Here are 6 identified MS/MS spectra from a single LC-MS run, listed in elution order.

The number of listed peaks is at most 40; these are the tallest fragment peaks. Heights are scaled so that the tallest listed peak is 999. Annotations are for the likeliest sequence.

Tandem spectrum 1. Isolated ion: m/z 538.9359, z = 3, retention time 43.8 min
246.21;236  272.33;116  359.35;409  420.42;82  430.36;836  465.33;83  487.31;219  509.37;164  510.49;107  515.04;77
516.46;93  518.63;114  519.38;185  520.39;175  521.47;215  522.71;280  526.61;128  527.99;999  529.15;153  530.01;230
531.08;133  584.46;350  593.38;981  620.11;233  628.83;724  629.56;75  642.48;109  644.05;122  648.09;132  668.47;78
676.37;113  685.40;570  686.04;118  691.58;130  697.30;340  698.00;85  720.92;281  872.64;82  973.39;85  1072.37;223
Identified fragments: 246.21: y2 +AR; 359.35: y3 +I; 430.36: y4 +A; 272.33: y5++ +I; 642.48: y6 +V; 872.64: y8 +DD; 509.37: b5; 973.39: b9; 487.31: b9++; 1072.37: b10 +V; 593.38: b11++ +I; 628.83: b12++ +A; 685.40: b13++ +I; 720.92: b14++ +A; 527.99: b10-H2O++; 584.46: b11-H2O++; 676.37: b13-H2O++
Peptide call: HSGNLSM[Oxidation]DDVIAIAR
Confidence: firm, 99%
Theoretical neutral mass: 1613.7832 Da
Error: +1.7 ppm
Share of listed intensity explained: 66%
Bonds covered: 8 of 14
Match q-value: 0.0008

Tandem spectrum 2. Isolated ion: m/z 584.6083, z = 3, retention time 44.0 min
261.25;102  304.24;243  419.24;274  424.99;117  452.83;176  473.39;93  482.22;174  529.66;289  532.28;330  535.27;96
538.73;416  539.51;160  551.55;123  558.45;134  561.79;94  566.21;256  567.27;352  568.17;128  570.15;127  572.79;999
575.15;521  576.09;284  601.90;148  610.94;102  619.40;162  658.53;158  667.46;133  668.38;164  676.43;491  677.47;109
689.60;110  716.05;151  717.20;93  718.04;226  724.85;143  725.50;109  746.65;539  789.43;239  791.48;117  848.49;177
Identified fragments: 304.24: y2 +ER; 419.24: y3 +D; 532.28: y4 +L; 619.40: y5 +S; 791.48: y7 +DG; 848.49: y8 +G; 424.99: y8++; 482.22: y9++ +D; 746.65: y14++; 261.25: b2 +FL; 452.83: b8++; 567.27: b11++ +GDG; 610.94: b12++ +S; 667.46: b13++ +L; 724.85: b14++ +D; 558.45: b11-H2O++; 601.90: b12-H2O++; 716.05: b14-H2O++; 538.73: y10++ or b10++; 676.43: y6 or b6; 789.43: b7 or b15++
Peptide call: FLKDGDIDGDGSLDER
Confidence: firm, 99%
Theoretical neutral mass: 1750.8010 Da
Error: +1.2 ppm
Share of listed intensity explained: 53%
Bonds covered: 8 of 15
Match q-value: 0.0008

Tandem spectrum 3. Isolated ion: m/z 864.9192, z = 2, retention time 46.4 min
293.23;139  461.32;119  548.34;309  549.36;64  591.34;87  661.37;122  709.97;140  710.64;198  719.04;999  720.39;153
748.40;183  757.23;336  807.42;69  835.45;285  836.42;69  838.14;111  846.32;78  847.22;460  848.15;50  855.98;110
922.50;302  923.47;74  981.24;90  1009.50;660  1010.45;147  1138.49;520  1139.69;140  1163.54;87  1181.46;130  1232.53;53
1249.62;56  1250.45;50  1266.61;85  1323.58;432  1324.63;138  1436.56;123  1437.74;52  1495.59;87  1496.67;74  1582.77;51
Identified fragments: 461.32: y4; 548.34: y5 +S; 661.37: y6 +L; 748.40: y7 +S; 835.45: y8 +S; 922.50: y9 +S; 1009.50: y10 +S; 1138.49: y11 +E; 1266.61: y12 +Q; 1323.58: y13 +G; 1436.56: y14 +L; 719.04: y14++; 293.23: b2 +YE; 591.34: b5 +LGQ; 720.39: b6 +E; 807.42: b7 +S; 981.24: b9 +SS; 1181.46: b11 +SL; 1495.59: b14 +SNL; 1582.77: b15 +S; 1249.62: y12-NH3; 709.97: y14-H2O++; 1163.54: b11-H2O; 855.98: parent-H2O++; 549.36: y5 isotope; 836.42: y8 isotope; 923.47: y9 isotope; 1010.45: y10 isotope; 1324.63: y13 isotope; 1437.74: y14 isotope; 1496.67: b14 isotope
Peptide call: YELGQESSSSLSNLSK
Confidence: firm, 99%
Theoretical neutral mass: 1727.8214 Da
Error: +1.4 ppm
Share of listed intensity explained: 80%
Bonds covered: 13 of 15
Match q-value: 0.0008

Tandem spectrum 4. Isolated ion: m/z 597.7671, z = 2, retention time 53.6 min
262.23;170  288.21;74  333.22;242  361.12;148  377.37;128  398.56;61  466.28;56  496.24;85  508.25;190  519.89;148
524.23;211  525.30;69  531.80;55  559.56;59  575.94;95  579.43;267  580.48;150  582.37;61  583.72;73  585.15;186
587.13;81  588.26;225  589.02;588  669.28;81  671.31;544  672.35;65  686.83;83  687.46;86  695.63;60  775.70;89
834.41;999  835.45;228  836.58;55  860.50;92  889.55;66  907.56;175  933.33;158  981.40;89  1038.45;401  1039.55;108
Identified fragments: 262.23: y2 +SR; 377.37: y3 +D; 508.25: y4 +M; 671.31: y5 +Y; 834.41: y6 +Y; 981.40: y7 +F; 1038.45: y8 +G; 519.89: y8++; 361.12: b4; 524.23: b5 +Y; 687.46: b6 +Y; 933.33: b8 +MD; 669.28: b6-H2O; 333.22: a4; 496.24: a5; 589.02: parent-H2O++; 525.30: b5 isotope; 672.35: y5 isotope; 835.45: y6 isotope; 1039.55: y8 isotope
Peptide call: GVGFYYMDSR
Confidence: firm, 99%
Theoretical neutral mass: 1193.5175 Da
Error: +1.8 ppm
Share of listed intensity explained: 70%
Bonds covered: 7 of 9
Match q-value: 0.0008

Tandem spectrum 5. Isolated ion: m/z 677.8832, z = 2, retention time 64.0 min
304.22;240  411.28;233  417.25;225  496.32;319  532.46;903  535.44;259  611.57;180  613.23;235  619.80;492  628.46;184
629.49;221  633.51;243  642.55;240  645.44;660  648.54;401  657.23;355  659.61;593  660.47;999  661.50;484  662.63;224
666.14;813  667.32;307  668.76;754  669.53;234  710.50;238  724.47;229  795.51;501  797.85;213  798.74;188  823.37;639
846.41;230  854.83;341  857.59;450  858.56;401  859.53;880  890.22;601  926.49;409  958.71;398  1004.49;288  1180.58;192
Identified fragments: 417.25: y3 +QNR; 532.46: y4 +D; 645.44: y5 +I; 859.53: y7 +DV; 958.71: y8 +V; 496.32: b5; 611.57: b6 +D; 710.50: b7 +V; 1180.58: b11; 628.46: y5-NH3; 668.76: parent-H2O++
Peptide call: LAVIVDVIDQNR
Confidence: good, 90%
Theoretical neutral mass: 1353.7616 Da
Error: -7.2 ppm
Share of listed intensity explained: 31%
Bonds covered: 7 of 11
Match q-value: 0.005

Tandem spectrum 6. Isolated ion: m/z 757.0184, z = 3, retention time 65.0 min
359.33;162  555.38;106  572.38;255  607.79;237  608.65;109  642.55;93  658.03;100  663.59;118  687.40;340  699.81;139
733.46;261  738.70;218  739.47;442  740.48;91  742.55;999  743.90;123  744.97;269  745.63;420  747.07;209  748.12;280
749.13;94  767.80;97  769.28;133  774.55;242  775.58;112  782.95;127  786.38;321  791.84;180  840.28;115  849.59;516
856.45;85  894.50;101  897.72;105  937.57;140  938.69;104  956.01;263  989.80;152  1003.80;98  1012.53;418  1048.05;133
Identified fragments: 359.33: y3 +IAR; 774.55: y7; 937.57: y8 +Y; 663.59: y12++; 742.55: y14++ +GT; 849.59: y16++ +DV; 572.38: b5; 786.38: b7 +DV; 956.01: b18++; 1012.53: b19++ +I; 1048.05: b20++ +A; 658.03: b13-H2O++; 739.47: b14-H2O++; 687.40: b6 or y6; 782.95: b15-H2O++ or y15-H2O++; 791.84: b15++ or y15++; 775.58: y7 isotope; 938.69: y8 isotope
Peptide call: SWANLDVGTTDGDYSNDVIAR
Confidence: good, 90%
Theoretical neutral mass: 2268.0295 Da
Error: +1.7 ppm
Share of listed intensity explained: 58%
Bonds covered: 8 of 20
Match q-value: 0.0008

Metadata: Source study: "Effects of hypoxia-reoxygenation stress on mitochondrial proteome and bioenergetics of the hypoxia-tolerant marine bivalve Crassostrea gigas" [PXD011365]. Sample from Magallana gigas. Conditions of this sample: material: gill mitochondria. Proteins were cut into peptides with trypsin. The fragmentation method was CID. Fragment tolerance: 0.5 m/z.